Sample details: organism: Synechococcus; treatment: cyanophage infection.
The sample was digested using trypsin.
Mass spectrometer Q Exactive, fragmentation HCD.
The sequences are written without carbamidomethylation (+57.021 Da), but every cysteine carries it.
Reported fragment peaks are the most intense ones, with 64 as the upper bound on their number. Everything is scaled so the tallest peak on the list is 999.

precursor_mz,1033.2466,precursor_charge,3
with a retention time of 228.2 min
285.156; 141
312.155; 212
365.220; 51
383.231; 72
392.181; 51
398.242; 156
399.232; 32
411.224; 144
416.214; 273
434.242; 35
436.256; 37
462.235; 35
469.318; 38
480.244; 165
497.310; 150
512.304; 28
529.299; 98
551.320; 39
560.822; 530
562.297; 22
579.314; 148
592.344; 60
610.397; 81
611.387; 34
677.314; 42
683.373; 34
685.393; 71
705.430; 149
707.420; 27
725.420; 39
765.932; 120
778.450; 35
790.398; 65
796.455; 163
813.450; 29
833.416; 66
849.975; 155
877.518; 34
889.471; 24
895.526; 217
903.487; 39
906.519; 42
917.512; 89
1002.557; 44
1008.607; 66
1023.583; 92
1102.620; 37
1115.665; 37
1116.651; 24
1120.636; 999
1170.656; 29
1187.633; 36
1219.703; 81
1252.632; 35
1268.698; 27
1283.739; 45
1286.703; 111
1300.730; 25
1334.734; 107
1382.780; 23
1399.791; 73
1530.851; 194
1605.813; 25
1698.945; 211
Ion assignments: [(285.156, "b3+"), (312.155, "int. PVD"), (365.220, "int. PAPV"), (392.181, "int. IDY"), (398.242, "b4+"), (411.224, "int. PVDV"), (416.214, "y4+"), (436.256, "int. PPIQ"), (480.244, "int. PAPVD"), (497.310, "b5+"), (529.299, "y5+"), (560.822, "y11++"), (579.314, "int. PAPVDV"), (592.344, "int. PPIQGV"), (610.397, "b6+"), (685.393, "y7+"), (725.420, "b7+"), (765.932, "y15++"), (778.450, "b8-H2O+"), (796.455, "b8+"), (813.450, "y8+"), (849.975, "y17++"), (877.518, "b9-H2O+"), (895.526, "b9+"), (906.519, "y18++"), (1008.607, "b10+"), (1023.583, "y10+"), (1102.620, "y11-H2O+"), (1120.636, "y11+"), (1219.703, "y12+"), (1268.698, "b12-H2O+"), (1286.703, "b12+"), (1334.734, "y13+"), (1399.791, "b13+"), (1530.851, "y15+"), (1698.945, "y17+")]
Top hit: GVQLVLDAVIDYLPAPVDVPPIQGVLPDGK
Match confidence: very high
Runners-up: -
Modified residues: none | Precursor neutral mass: 3096.718 Da | Order taken from the database: G1-Q3, D11-Y12, P14-A15, P16-V17, P21-I22, G24-V25, P27-K30